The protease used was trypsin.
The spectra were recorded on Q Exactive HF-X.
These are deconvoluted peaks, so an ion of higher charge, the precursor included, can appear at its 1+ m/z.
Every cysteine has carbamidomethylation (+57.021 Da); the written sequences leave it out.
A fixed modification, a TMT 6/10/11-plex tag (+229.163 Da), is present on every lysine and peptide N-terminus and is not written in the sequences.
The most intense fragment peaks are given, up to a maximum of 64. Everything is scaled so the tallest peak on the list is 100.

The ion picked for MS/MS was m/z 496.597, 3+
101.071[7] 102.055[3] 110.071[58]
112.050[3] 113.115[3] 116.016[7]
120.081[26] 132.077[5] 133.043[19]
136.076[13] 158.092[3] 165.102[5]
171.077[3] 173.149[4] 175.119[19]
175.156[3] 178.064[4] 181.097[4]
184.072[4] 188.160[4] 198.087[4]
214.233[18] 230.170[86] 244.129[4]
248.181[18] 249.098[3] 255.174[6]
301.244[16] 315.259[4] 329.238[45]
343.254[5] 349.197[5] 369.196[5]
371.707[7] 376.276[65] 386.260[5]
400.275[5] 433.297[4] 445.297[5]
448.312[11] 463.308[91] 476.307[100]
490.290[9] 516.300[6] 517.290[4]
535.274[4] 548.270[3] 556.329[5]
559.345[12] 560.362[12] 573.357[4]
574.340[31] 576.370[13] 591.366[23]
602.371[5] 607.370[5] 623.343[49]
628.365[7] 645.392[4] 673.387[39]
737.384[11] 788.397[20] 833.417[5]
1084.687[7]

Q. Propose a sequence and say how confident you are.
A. VFM(ox)NCQSK (confidence 99%)

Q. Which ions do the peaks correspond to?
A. imm. Q = 101.07, imm. F = 120.08, imm. C(cam) = 133.04, tag ion = 230.17, a1 = 301.24, b1 = 329.24, y1 = 376.28, y2-H2O = 445.30, a2 = 448.31, y2 = 463.31, b2 = 476.31, b3-CH4SO = 559.35, y3-H2O = 573.36, y3-NH3 = 574.34, y3 = 591.37, b3 = 623.34, b4-CH4SO = 673.39, b4 = 737.38, b5-CH4SO = 833.42